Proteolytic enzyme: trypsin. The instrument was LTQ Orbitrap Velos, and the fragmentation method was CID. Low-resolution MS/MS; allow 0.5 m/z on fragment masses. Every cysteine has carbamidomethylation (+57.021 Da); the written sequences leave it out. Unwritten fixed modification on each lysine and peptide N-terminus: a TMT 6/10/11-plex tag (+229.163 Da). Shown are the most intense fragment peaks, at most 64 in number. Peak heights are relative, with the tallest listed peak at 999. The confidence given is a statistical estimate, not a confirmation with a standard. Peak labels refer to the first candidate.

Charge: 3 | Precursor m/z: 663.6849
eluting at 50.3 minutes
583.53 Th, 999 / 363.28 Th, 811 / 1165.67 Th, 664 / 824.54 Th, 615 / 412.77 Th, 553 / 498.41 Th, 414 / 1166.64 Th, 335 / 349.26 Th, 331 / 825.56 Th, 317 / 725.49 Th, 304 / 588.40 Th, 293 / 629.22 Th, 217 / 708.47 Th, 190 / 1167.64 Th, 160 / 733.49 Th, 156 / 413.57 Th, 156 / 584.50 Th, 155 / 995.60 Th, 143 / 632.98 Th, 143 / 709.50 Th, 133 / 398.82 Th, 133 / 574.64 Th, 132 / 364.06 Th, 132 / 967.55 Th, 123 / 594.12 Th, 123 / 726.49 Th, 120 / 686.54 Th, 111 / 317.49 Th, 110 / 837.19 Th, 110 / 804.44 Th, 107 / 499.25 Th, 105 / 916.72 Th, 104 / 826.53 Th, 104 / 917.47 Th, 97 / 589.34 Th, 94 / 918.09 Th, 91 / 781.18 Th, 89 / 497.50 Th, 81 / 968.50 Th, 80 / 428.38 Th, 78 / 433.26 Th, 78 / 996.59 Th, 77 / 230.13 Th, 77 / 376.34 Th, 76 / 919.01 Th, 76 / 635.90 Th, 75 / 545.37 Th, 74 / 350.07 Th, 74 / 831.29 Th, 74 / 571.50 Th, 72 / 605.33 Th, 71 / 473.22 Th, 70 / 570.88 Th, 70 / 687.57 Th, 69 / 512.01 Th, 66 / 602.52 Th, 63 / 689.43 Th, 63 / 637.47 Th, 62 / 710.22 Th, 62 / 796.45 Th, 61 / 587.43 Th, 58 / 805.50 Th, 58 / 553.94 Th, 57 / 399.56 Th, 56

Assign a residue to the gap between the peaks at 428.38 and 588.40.
Observed difference: 160.02. Matching residue: cysteine (C) with carbamidomethylation. Residue mass: 160.03.

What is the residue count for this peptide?
It contains 16 residues.

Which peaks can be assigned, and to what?
b4^2 = 363.28; b5^2 = 412.77; b2 = 428.38; b7^2 = 512.01; y5 = 545.37; y11^2 = 583.53; b3 = 588.40; b3 13C = 589.34; b9^2 = 629.22; y12^2 = 632.98; b4 = 725.49; b4 13C = 726.49; y7 = 733.49; y8 = 804.44; y8 13C = 805.50; b5 = 824.54; b5 13C = 825.56; b13^2 = 837.19; y9 = 967.55; y9 13C = 968.50; y11 = 1165.67; y11 13C = 1166.64

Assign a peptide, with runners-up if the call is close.
VVCHVPTYASTIDAAR
Confidence: 0.99
Runners-up: none close

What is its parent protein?
Aminotransferase class I/classII large domain-containing protein (PCAL00307_LOCUS7466, A0A7S3ZS11), residues 622 to 637; it is shared, with other genes numbering 1.

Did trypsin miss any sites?
Missed sites: 0.

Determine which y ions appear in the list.
y5, y7, y8, y9, y11 and y12.